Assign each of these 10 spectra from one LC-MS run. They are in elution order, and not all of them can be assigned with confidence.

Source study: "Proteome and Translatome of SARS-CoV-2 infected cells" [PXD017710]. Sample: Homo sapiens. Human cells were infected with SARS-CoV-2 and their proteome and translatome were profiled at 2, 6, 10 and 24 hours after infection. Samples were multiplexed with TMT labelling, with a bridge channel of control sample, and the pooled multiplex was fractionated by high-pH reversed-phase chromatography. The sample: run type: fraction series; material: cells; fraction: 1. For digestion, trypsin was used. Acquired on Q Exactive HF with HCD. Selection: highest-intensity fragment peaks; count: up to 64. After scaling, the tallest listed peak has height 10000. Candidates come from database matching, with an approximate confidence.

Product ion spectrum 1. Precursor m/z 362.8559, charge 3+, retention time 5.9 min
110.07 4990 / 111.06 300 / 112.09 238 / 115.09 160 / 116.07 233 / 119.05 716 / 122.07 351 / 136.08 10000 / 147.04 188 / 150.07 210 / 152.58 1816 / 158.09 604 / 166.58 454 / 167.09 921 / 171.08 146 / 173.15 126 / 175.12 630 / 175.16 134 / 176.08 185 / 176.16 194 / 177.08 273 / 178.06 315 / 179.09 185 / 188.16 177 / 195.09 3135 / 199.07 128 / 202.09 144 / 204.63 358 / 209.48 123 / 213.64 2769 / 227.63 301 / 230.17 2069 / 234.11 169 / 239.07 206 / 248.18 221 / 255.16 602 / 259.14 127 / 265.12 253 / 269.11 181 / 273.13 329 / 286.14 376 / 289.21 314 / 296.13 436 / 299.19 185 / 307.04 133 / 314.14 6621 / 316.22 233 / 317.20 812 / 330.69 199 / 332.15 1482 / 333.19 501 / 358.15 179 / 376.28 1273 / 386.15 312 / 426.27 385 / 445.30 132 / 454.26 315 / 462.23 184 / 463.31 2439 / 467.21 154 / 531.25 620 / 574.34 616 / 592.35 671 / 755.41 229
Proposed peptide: HGHYESK(+229.16), probability 98%
Peaks accounted for: immonium H 110.07 | immonium Y 136.08 | b3^2+ 166.58 | a2 167.09 | b2-H2O 177.08 | b2 195.09 | intact tag 230.17 | b3-H2O 314.14 | b3 332.15 | internal-GHY 358.15 | y1 376.28 | y2-H2O 445.30 | y2 463.31 | y3-H2O 574.34 | y3 592.35 | y4 755.41

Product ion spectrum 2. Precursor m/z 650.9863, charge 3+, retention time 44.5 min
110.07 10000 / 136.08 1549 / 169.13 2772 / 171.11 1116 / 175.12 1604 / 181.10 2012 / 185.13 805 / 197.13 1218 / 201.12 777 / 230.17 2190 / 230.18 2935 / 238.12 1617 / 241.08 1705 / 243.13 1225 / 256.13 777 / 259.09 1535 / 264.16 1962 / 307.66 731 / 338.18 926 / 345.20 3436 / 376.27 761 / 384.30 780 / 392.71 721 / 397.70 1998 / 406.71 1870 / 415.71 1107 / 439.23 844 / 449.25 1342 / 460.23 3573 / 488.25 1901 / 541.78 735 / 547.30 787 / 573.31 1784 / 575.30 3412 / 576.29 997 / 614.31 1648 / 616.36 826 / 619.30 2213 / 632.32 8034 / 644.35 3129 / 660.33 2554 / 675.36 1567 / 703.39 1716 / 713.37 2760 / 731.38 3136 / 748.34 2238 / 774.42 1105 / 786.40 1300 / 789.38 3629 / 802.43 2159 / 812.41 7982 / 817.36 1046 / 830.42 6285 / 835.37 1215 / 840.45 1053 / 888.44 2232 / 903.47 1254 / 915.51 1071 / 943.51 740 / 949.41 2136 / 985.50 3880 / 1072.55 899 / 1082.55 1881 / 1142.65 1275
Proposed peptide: (+229.16)-EEMQ(+0.98)SNVEVVHTYR, probability 99%
Peaks accounted for: immonium H 110.07 | immonium Y 136.08 | y1 175.12 | intact tag 230.17 | y2 338.18 | y3 439.23 | b2 488.25 | y4 576.29 | b3 619.30 | y5 675.36 | b4 748.34 | y6 774.42 | b5-H2O 817.36 | b5 835.37 | y7 903.47 | b6 949.41

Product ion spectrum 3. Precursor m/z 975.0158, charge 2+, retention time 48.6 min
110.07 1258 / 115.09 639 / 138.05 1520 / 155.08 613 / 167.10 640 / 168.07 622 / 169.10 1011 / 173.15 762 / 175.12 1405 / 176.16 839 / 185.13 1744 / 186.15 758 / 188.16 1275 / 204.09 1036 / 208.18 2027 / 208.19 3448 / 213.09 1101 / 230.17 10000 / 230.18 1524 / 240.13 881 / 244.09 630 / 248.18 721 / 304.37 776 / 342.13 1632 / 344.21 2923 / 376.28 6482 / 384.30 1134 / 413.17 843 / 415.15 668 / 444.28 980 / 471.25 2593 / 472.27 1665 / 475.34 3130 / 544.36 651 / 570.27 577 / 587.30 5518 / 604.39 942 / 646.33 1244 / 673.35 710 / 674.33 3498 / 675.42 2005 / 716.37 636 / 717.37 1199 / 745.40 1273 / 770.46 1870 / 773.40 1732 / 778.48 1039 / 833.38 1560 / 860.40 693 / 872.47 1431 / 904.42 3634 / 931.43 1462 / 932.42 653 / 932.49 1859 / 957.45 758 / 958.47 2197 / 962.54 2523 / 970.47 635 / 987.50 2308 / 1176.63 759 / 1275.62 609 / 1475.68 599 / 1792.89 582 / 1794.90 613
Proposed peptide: (+229.16)-NQDSVVN(+0.98)GTEAEVK(+229.16), probability 99%
Peaks accounted for: intact tag 230.17 | b1 344.21 | y1 376.28 | a2 444.28 | b2 472.27 | y2 475.34 | b3-NH3 570.27 | b3 587.30 | y3 604.39 | a4 646.33 | b4 674.33 | y4 675.42 | a5 745.40 | b5 773.40 | b6 872.47 | y7 962.54 | b7-NH3 970.47 | b7 987.50 | y9 1176.63

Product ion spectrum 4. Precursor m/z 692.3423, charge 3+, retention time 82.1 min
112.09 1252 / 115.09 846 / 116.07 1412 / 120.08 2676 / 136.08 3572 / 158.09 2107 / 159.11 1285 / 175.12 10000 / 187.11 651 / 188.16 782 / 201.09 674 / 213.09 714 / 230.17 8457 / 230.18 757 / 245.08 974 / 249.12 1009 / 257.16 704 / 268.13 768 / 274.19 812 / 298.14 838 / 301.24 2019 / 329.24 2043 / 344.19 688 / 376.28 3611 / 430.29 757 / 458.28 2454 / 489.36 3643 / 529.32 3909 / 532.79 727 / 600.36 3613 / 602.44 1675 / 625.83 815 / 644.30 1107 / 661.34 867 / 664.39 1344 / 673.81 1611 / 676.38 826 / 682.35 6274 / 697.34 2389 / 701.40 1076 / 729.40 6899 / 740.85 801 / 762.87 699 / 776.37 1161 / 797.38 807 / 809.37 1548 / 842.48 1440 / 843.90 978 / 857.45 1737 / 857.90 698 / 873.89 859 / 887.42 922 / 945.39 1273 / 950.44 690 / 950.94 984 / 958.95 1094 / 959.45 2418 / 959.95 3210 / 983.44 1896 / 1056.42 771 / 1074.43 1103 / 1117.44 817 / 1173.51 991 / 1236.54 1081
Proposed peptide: (+229.16)-VEAAEIVEGEDSAYSVR with a sodium ion in place of a proton (+21.982 Da) (unlocalised), probability 90%
Peaks accounted for: immonium R-NH3 112.09 | immonium Y 136.08 | y1-NH3 158.09 | internal-SV-CO 159.11 | y1 175.12 | internal-SV 187.11 | internal-EA 201.09 | intact tag 230.17 | internal-ED 245.08 | y2-NH3 257.16 | y2 274.19 | a1 301.24 | b1 329.24 | y3-NH3 344.19 | a2 430.29 | b2 458.28 | b3 529.32 | b4 600.36 | y12^2+ 673.81 | y6 682.35 | a5 701.40 | b5 729.40 | y7 797.38 | y15^2+ 809.37 | b6 842.48 | y16^2+ 873.89 | y9 983.44 | y10-NH3 1117.44

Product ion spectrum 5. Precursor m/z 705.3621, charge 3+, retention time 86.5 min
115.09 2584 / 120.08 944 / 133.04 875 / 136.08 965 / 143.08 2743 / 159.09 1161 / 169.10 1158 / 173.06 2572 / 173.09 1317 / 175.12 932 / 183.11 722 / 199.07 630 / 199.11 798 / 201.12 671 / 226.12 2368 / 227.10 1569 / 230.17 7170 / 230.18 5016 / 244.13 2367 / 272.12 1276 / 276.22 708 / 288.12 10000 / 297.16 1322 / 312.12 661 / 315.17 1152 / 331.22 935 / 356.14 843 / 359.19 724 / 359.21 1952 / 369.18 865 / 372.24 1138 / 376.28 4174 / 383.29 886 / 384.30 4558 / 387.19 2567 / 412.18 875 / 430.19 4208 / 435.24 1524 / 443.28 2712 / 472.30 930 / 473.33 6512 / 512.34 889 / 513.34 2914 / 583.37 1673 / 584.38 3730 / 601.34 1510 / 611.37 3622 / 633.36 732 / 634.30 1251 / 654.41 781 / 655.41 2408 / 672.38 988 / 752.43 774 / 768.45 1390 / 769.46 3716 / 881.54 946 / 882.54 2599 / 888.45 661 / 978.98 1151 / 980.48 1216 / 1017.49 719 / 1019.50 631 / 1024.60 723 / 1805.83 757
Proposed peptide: (+229.16)-ELEASEELDTIC(+57.02)PK(+229.16) + a sodium ion in place of a proton (+21.982 Da) (site open), probability 90%
Peaks accounted for: immonium C(cam) 133.04 | intact tag 230.17 | a1 331.22 | b1 359.21 | y1 376.28 | b2 472.30 | y2 473.33 | b3 601.34 | y3 633.36 | b4 672.38 | b6 888.45 | b7 1017.49

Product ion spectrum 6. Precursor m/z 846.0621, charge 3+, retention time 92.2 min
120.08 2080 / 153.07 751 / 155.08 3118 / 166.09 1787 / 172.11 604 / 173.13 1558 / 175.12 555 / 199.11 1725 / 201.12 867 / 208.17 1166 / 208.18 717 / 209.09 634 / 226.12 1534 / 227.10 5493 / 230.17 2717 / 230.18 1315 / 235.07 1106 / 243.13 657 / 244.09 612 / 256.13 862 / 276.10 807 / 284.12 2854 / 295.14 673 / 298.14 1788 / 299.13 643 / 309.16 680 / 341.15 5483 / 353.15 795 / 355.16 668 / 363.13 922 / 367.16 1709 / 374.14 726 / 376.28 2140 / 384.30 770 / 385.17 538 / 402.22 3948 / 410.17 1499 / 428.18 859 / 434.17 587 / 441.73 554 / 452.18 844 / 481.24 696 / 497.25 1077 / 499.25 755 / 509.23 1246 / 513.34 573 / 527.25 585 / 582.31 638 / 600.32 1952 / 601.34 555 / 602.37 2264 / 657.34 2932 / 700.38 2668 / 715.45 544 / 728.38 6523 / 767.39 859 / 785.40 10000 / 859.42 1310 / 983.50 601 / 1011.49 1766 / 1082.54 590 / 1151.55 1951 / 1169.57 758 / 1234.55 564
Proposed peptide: (+229.16)-GDPTGAGPEASLEPGADSVSM(+15.99)QAF, probability 60% or (+229.16)-GDPTGAGPEASLEP(+15.99)GADSVSMQAF, probability 25%
Too few site-determining ions to place the modification firmly.
Peaks accounted for, assuming the first: immonium F 120.08 | y1 166.09 | internal-AGP 226.12 | intact tag 230.17 | internal-GAD 244.09 | internal-PTG 256.13 | internal-GPE 284.12 | internal-PEA 298.14 | internal-PGAD 341.15 | internal-AGPE 355.16 | internal-SM(+15.99)Q 363.13 | internal-PEAS 385.17 | b2 402.22 | internal-PGADS 428.18 | internal-SM(+15.99)QA 434.17 | internal-PTGAGP 481.24 | internal-PGADSV 527.25 | b4-H2O 582.31 | b4 600.32 | b5 657.34 | a6 700.38 | b6 728.38 | b7-H2O 767.39 | b7 785.40 | a9 983.50 | b9 1011.49 | b10 1082.54 | b11-H2O 1151.55 | b11 1169.57

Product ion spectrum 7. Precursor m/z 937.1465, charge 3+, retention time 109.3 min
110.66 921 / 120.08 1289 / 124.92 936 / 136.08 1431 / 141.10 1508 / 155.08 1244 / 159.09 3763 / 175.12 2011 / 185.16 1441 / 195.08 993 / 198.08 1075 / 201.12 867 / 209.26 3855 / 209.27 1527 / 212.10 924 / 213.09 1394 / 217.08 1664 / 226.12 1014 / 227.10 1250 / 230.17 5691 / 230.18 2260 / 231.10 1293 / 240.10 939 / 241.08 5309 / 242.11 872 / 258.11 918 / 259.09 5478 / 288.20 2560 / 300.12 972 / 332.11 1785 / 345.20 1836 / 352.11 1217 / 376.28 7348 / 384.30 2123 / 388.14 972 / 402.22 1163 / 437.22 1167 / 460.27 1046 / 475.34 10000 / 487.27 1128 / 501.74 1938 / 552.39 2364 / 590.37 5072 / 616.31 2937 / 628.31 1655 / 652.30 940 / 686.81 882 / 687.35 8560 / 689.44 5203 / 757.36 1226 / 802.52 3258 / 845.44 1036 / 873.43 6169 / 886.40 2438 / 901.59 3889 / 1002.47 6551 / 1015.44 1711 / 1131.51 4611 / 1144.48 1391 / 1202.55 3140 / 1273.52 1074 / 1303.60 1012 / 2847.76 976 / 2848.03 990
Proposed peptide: (+229.16)-EQEAWEEATSEDSSVVIVDVK(+229.16) picked at isotope +1, probability 99%
Peaks accounted for: immonium W 159.09 | internal-SE 217.08 | intact tag 230.17 | internal-EE-CO 231.10 | internal-QE-H2O 240.10 | internal-EE-H2O 241.08 | internal-QE 258.11 | internal-EE 259.09 | internal-SED 332.11 | y1 376.28 | y2 475.34 | b2 487.27 | y3 590.37 | b3 616.31 | b4 687.35 | y4 689.44 | y5 802.52 | a5 845.44 | b5 873.43 | y6 901.59 | b6 1002.47 | b7 1131.51 | b8 1202.55 | b9 1303.60

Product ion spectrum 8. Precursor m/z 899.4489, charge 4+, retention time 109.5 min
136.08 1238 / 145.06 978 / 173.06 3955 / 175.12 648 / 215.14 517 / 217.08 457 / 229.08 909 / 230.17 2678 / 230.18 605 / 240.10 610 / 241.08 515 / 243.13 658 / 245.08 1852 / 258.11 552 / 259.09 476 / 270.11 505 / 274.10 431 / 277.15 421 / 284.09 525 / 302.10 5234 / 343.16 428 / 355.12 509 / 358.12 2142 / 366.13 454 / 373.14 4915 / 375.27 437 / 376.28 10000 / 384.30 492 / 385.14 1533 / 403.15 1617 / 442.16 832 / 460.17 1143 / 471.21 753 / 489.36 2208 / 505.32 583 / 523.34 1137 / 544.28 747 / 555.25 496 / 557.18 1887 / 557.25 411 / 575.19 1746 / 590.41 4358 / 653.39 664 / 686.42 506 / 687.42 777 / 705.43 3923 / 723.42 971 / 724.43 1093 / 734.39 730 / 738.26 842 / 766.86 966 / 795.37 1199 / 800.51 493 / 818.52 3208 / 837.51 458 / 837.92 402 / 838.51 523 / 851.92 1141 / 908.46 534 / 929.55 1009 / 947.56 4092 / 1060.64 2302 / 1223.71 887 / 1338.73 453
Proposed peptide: (+229.16)-GEGTLREDVC(+57.02)ADGLLGEEQMIEQVNDEK(+229.16) picked at isotope +2, probability 85%
Peaks accounted for: intact tag 230.17 | y1 376.28 | y2 505.32 | b8^2+ 544.28 | y4 734.39 | b12^2+ 766.86 | b13^2+ 795.37 | b14^2+ 851.92 | b15^2+ 908.46

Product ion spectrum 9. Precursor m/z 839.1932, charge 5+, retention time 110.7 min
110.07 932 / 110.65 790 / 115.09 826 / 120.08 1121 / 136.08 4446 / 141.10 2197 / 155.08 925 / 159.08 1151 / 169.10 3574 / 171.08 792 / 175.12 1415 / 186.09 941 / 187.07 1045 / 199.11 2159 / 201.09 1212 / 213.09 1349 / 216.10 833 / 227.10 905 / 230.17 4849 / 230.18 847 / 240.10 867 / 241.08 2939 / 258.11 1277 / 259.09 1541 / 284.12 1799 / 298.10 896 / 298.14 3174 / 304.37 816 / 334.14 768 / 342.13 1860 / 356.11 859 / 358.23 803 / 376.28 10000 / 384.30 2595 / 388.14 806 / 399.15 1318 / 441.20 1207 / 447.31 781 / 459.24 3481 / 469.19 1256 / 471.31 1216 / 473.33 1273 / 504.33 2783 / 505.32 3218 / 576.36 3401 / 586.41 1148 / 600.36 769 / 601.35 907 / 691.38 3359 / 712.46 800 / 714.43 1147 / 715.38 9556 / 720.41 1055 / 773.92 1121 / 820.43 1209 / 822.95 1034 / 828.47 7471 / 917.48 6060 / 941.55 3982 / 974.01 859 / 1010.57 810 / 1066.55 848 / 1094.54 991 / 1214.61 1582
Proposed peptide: (+229.16)-QLEDILSTYC(+57.02)VDNNQGGPGEDGAQGEPAEPEDAEK(+229.16) picked at isotope +1, probability 70% or (+229.16)-QLEDILSTYC(+57.02)VDNN(+0.98)QGGPGEDGAQGEPAEPEDAEK(+229.16), probability 5% or (+229.16)-QLEDILSTYC(+57.02)VDN(+0.98)NQGGPGEDGAQGEPAEPEDAEK(+229.16), probability 5%
A deamidated peptide is hard to tell from a heavier isotope of the unmodified one.
Peaks accounted for, assuming the first: immonium Y 136.08 | internal-PA-CO 141.10 | internal-GP 155.08 | internal-GE-CO 159.08 | internal-PA 169.10 | internal-QG 186.09 | internal-GE 187.07 | internal-EP-CO 199.11 | internal-AE 201.09 | internal-EP 227.10 | intact tag 230.17 | internal-PGE 284.12 | internal-EPA 298.14 | internal-PED 342.13 | b1 358.23 | y1 376.28 | internal-PGED 399.15 | y6^2+ 459.24 | b2 471.31 | y2 505.32 | y3 576.36 | b3 600.36 | y4 691.38 | b4 715.38 | y5 820.43 | b5 828.47 | y6 917.48 | b6 941.55 | b7-H2O 1010.57 | y9 1214.61

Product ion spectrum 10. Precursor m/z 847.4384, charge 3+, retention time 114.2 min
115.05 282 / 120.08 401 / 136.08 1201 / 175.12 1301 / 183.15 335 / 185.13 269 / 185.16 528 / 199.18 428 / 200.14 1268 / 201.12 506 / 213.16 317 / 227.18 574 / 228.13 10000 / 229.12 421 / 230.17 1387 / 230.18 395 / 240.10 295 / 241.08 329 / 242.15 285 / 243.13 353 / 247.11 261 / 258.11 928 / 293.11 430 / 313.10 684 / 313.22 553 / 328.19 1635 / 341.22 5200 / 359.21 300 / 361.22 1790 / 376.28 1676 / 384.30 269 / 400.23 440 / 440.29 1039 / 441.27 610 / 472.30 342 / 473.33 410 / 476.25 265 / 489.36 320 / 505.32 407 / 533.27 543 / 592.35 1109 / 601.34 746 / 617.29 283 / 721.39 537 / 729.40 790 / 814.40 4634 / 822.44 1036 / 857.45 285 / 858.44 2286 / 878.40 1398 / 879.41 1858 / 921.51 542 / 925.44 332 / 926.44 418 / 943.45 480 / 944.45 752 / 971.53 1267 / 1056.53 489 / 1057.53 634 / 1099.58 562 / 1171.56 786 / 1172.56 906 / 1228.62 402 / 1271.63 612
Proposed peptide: (+229.16)-ELQ(+0.98)QELQEYEVVTESEK(+229.16), probability 95%
Peaks accounted for: immonium Y 136.08 | intact tag 230.17 | internal-EVV 328.19 | b1 359.21 | y1 376.28 | b2 472.30 | y2 505.32 | y3 592.35 | b3 601.34 | y4 721.39 | b4 729.40 | y5 822.44 | b5 858.44 | y6 921.51 | b6 971.53 | b7 1099.58 | b8 1228.62